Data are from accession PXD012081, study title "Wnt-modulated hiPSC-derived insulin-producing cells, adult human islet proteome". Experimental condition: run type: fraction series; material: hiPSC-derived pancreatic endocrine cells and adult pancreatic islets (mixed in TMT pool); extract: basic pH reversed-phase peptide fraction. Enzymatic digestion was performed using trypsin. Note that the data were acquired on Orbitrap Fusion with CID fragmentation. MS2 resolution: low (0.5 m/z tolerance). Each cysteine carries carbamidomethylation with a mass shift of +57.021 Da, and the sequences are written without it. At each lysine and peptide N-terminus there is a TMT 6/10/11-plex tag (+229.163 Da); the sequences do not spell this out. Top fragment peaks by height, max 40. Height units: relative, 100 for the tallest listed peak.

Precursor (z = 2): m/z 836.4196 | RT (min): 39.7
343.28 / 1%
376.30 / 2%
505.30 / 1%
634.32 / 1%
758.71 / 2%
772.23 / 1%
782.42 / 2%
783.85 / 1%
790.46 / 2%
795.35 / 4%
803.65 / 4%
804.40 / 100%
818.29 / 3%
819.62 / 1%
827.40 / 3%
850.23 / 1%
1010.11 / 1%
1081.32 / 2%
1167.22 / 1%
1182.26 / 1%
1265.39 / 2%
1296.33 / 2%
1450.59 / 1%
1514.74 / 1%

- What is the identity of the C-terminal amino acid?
  K, lysine.

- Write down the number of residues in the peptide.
  A total of 10 residues.

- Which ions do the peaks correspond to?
  804.40 = b5-H2O | 827.40 = precursor-H2O++

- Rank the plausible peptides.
  IM[Oxidation]TACSEEEK
Assignment confidence: confident, 99%

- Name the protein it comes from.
  Dystonin (DST, Q03001), residues 5895 to 5904.

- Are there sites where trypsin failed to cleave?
  Missed sites: 0.